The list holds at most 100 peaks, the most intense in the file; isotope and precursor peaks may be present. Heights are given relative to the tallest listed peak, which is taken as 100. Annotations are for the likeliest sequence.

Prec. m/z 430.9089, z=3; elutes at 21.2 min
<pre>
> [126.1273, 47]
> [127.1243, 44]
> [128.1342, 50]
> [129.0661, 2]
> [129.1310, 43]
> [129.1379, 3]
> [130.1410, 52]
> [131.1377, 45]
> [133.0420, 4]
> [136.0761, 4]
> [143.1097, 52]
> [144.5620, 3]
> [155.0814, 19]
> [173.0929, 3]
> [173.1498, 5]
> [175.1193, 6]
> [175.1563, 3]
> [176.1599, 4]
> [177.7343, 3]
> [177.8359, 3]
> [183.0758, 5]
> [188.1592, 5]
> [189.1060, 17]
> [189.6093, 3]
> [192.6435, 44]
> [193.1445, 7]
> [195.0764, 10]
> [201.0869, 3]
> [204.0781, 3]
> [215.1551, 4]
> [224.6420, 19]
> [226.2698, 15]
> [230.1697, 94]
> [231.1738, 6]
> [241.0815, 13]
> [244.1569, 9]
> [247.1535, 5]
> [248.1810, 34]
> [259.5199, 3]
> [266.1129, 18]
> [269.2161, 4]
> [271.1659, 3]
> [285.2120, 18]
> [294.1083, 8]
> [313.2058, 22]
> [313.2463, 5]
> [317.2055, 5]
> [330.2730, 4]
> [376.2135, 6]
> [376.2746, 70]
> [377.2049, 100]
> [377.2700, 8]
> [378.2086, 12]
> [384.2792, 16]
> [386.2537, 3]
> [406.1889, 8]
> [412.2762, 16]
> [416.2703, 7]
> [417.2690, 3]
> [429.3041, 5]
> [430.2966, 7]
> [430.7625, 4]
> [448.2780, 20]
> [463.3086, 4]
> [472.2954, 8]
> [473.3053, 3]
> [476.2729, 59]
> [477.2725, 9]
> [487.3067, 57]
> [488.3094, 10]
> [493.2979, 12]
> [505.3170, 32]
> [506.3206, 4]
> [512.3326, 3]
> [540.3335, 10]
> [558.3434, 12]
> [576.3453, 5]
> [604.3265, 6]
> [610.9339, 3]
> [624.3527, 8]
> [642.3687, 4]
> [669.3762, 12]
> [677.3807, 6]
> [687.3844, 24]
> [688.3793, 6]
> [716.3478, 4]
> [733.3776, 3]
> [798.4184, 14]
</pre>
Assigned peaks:
tag reporter 126.1273
tag reporter 127.1243
tag reporter 128.1342
tag reporter 129.1310
tag reporter 129.1379
tag reporter 130.1410
tag reporter 131.1377
tag ion 230.1697
tag ion 13C 231.1738
y2^2+ 244.1569
y1 376.2746
b1 377.2049
b1 13C 378.2086
b2-CH4SO 412.2762
a2 448.2780
b2 476.2729
b2 13C 477.2725
y2 487.3067
y2 13C 488.3094
y3-H2O 540.3335
y3 558.3434
b3 604.3265
y4-H2O 669.3762
y4 687.3844
b4-NH3 716.3478
b4 733.3776
y5-NH3 798.4184
First choice: (tmt)-M(ox)VQEAE(-h2o)K(tmt) [moderate]
Precursor neutral mass: 1289.705 Da

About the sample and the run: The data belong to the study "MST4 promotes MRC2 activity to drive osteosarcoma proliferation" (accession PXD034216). Species of origin: Homo sapiens. Conditions of this sample: strain: SaOS-2; material: osteosarcoma cells; tmt mix: MST4 overexpression and empty vector control, three replicates each. The digestion used trypsin. The instrument was Orbitrap Fusion, and the fragmentation method was HCD.